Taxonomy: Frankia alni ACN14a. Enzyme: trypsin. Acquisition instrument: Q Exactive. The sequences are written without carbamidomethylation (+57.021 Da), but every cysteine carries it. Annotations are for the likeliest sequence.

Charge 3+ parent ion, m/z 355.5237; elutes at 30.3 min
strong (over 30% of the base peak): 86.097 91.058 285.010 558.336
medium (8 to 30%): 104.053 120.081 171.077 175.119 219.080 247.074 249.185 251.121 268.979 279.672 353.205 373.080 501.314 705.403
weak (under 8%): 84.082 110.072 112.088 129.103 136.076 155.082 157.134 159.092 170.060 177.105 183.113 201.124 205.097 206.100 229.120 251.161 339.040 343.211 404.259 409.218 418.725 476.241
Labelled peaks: 175.119 y1+ | 404.259 y3+ | 501.314 y4+ | 251.161 y4++ | 558.336 y5+ | 279.672 y5++ | 705.403 y6+ | 353.205 y6++ | 418.725 y7++ | 476.241 y8++ | 229.120 b2+ | 201.124 a2+ | 155.082 internal GP | 205.097 internal FG | 219.080 internal DM-CO | 247.074 internal DM | 84.082 immonium K-NH3 | 86.097 immonium L/I | 104.053 immonium M | 112.088 immonium R-NH3 | 120.081 immonium F
What it could be:
1) LDMFGPTKR, secure
Modified residues: none; Theoretical neutral mass: 1063.5485 Da; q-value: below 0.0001; Protein match: FHA domain-containing protein (FRAAL6750, Q0RB15); Species: Frankia alni; Precursor neutral mass: 1063.549 Da